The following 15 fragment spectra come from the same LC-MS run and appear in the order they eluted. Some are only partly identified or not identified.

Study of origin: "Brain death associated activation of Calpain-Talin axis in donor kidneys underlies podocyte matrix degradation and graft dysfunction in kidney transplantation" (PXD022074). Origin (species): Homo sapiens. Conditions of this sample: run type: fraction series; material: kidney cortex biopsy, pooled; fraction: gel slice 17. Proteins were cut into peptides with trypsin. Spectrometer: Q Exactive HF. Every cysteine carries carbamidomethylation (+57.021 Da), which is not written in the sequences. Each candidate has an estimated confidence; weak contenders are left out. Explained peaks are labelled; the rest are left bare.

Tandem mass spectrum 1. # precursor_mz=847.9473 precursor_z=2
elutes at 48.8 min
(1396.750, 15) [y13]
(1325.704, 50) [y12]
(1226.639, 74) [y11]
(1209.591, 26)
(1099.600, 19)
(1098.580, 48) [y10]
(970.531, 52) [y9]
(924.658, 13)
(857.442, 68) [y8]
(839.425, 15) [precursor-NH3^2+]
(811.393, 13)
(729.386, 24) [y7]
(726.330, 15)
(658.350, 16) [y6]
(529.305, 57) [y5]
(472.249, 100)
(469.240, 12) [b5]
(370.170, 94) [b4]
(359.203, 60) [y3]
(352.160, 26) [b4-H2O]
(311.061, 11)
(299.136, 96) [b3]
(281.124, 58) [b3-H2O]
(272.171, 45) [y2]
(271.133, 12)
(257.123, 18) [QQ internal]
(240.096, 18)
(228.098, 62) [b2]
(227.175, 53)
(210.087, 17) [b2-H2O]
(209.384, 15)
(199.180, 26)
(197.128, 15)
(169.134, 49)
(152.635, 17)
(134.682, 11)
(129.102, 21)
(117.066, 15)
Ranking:
* (ac)-GQAAVQQLQAEGLSPR: fair, 75%

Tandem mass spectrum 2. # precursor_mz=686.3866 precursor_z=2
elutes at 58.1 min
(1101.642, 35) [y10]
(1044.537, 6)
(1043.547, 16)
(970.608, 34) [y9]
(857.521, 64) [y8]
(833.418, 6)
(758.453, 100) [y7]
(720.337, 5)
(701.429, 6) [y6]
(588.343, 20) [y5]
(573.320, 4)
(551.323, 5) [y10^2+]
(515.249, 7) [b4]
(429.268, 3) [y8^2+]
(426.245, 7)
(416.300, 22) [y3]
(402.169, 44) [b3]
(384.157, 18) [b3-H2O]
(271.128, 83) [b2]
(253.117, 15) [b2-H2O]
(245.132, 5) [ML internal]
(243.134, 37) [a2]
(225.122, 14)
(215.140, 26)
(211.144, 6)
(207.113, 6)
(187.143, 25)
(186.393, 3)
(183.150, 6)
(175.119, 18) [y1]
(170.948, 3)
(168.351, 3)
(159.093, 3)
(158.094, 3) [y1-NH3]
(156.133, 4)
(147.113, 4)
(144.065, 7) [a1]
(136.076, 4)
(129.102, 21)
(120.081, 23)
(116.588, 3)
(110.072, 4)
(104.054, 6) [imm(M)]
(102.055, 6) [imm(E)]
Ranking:
* (ac)-EVMLVGIGDKIR: fair, 70%

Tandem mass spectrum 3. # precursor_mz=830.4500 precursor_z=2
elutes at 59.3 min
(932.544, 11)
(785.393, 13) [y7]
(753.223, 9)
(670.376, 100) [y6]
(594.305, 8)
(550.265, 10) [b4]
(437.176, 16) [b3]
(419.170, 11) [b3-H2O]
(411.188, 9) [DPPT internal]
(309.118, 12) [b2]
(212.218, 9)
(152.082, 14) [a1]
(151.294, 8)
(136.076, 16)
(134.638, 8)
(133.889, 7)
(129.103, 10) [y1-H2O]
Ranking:
* (ac)-HEQILVLDPPTDLK: tentative, 40%

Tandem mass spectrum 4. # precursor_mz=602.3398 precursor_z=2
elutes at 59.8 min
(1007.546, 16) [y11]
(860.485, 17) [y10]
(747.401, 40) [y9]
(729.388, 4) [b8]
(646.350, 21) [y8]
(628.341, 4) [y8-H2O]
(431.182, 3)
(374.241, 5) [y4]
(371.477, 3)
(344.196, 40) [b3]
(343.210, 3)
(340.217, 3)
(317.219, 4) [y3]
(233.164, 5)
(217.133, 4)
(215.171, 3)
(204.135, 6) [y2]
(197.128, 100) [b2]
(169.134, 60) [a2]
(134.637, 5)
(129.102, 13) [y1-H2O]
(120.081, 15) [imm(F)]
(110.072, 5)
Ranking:
* (+26)-VAFITGGGTGLGK: good, 85%

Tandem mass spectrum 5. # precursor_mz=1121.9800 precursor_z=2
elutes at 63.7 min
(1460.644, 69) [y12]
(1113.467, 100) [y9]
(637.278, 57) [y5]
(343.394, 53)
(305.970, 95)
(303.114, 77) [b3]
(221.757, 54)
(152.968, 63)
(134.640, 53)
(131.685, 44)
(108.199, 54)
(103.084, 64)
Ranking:
* NGMNMSFSFLNYAQSSQCR at M+1: tentative, 55%

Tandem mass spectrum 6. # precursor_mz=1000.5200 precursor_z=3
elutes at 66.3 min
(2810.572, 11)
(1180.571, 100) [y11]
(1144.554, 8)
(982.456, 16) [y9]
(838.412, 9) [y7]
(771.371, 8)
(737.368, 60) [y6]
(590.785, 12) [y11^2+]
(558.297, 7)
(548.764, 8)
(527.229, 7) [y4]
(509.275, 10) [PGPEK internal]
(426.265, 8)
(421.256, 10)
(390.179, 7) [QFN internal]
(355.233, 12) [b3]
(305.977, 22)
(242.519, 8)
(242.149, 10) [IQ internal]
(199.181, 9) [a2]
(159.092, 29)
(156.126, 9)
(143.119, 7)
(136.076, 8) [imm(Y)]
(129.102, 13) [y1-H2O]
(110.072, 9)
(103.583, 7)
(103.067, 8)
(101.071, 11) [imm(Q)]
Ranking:
* IIQFNPGPEKYFTLGLPTGSTPLGCYK at M+1: tentative, 55%

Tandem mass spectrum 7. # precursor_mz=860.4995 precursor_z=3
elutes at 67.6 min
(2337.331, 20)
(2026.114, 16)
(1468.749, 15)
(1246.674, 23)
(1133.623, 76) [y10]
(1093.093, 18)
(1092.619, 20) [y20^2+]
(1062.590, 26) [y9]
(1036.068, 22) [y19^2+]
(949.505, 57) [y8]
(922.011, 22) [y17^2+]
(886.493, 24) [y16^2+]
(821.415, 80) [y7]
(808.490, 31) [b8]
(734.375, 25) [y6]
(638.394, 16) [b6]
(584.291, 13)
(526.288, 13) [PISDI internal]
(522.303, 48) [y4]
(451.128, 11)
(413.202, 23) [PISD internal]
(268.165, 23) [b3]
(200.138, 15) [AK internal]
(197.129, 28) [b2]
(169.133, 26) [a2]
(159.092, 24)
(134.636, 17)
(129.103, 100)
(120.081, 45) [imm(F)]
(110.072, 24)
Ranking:
* (+26)-VAAKLEVAPISDIIAIKSPDTFVR: good, 85%

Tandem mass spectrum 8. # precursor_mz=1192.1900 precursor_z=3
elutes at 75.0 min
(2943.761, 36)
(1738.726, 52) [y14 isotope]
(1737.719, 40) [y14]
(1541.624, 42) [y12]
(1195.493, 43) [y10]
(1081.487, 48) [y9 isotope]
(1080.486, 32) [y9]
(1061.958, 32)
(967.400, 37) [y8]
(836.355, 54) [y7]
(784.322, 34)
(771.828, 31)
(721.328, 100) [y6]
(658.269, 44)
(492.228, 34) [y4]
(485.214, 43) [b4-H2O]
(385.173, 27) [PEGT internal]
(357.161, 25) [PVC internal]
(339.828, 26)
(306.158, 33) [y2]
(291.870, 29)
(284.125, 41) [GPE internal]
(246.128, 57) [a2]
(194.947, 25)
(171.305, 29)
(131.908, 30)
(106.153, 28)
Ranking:
* CIQTFPTCCLLGPEGTPVCWDLMDQTGEMR at M+2: good, 90%

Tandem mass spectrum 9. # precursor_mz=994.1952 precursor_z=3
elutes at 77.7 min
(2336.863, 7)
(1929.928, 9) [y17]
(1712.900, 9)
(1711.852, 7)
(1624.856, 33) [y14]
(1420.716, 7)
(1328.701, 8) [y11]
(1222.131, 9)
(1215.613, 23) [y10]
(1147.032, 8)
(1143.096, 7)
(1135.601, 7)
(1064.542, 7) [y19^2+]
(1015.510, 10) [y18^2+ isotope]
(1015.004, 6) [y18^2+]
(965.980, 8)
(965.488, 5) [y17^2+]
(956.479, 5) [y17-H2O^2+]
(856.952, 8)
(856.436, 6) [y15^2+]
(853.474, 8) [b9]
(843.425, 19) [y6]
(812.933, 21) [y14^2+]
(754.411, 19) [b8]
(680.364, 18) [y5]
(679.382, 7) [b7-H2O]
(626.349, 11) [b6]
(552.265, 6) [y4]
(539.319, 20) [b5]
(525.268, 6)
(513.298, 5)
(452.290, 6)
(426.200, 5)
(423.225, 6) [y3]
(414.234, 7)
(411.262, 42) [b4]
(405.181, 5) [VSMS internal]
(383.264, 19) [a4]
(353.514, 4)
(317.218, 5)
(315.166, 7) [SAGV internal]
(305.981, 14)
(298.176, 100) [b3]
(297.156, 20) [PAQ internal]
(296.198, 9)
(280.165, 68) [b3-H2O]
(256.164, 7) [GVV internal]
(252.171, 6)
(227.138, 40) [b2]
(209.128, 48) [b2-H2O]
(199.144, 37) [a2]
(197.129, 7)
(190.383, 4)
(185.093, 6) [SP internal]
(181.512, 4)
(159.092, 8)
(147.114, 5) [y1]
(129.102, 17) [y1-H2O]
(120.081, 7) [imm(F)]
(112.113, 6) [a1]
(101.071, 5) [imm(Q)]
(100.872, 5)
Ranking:
* (+26)-ISALQSAGVVVSMSPAQLGTTIYKEFEK: good, 90%

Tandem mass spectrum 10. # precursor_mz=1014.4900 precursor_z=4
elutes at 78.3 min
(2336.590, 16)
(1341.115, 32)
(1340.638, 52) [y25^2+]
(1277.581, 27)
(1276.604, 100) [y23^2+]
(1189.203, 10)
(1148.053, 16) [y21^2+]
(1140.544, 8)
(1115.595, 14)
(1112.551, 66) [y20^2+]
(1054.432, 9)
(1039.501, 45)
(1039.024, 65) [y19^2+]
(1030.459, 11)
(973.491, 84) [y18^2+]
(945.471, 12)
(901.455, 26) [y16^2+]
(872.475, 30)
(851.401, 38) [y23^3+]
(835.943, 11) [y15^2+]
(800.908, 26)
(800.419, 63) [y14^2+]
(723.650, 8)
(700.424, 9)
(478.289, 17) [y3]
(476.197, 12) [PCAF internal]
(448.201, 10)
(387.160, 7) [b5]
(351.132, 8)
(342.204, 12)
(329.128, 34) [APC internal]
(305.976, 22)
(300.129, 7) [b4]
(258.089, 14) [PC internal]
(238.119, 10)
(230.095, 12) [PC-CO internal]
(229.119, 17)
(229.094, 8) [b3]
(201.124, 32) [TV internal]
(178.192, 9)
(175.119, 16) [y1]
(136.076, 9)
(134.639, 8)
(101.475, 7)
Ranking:
* GGNASNSCTVLSLLGAPCAFMGSMAPGHVADFLVADFRR at M+1: fair, 80%
* GGNASN(deam)SCTVLSLLGAPCAFMGSMAPGHVADFLVADFRR: speculative, 10%

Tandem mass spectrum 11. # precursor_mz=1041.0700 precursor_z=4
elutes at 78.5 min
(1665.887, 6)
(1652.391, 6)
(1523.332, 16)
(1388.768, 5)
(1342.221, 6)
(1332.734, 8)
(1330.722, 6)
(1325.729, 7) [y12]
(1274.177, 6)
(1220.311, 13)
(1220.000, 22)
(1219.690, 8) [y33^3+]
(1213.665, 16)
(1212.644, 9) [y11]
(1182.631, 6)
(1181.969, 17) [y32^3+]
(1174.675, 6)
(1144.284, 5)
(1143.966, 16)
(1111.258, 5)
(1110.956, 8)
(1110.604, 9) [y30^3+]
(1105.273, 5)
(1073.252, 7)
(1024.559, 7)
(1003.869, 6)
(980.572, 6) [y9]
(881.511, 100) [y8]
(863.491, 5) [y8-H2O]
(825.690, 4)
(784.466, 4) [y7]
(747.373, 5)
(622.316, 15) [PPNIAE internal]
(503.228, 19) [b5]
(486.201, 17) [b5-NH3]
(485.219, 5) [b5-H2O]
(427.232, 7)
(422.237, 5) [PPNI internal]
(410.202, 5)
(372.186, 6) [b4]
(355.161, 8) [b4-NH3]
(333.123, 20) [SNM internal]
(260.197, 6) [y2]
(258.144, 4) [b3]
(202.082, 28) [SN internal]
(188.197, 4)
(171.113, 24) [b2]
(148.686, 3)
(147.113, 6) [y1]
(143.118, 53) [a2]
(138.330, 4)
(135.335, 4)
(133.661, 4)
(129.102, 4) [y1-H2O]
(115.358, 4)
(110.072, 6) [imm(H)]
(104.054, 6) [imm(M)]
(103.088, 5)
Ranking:
* GISNMLDVN(deam)GLFTLSHITQLVLSHNKLTMVPPNIAELK at M+2: speculative, 30%
* GISNMLDVNGLFTLSHITQLVLSHNKLTMVPPNIAELK at M+3: speculative, 30%
* GISNMLDVNGLFTLSHITQLVLSHN(deam)KLTMVPPNIAELK at M+2: speculative, 20%
* GISNMLDVNGLFTLSHITQ(deam)LVLSHNKLTMVPPNIAELK at M+2: speculative, 5%

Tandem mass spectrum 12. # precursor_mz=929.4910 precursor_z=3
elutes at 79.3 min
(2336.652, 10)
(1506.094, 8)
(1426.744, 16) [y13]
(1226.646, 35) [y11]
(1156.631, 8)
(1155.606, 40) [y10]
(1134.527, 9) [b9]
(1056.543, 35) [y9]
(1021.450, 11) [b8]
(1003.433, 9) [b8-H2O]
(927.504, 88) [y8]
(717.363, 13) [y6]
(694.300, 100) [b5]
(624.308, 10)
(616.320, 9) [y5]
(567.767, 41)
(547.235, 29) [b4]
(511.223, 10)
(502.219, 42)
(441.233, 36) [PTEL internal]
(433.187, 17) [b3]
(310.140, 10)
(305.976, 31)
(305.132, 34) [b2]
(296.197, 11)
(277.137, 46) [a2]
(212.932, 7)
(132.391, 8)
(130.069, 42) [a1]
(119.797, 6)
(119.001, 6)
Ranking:
* (+26)-MFQNFPTELLLSLAVEPLTANFHK: good, 85%

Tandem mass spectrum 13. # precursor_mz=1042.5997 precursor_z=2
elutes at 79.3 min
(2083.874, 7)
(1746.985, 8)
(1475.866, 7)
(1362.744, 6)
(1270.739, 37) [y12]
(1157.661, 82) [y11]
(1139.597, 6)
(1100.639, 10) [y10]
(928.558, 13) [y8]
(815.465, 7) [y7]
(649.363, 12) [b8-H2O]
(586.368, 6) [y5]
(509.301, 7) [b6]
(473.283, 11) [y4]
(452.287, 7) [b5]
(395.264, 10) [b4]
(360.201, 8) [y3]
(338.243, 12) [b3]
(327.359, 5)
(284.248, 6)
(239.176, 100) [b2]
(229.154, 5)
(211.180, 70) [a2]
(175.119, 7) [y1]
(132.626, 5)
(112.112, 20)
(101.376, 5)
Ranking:
* (+26)-VLVGGGTGFIGTALTQLLNAR: good, 85%

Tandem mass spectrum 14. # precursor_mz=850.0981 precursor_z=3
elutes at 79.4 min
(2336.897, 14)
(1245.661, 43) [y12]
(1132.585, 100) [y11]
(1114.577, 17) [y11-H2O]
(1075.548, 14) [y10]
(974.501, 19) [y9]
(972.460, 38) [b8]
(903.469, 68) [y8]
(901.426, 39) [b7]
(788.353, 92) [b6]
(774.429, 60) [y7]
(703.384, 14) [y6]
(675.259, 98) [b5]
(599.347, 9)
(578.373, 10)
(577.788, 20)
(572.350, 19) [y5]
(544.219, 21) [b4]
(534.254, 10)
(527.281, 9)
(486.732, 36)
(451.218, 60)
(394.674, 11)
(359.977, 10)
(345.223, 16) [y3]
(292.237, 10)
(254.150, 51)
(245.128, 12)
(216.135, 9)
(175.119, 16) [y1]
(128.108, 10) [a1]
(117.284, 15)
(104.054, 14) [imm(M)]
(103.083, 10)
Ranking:
* (ac)-ICNNMLLAISMIGTAEAMNLGIR: good, 85%

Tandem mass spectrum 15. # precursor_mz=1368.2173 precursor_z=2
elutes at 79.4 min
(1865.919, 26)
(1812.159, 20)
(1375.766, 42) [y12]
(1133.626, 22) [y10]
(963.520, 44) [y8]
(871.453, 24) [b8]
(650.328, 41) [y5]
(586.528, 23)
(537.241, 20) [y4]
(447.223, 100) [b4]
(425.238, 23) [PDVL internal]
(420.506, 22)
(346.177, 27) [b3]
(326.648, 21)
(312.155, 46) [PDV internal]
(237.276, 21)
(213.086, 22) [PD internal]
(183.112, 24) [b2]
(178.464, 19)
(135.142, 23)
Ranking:
* (+26)-VGYTPDVLTDTTAELAVSLLLTTCR: tentative, 40%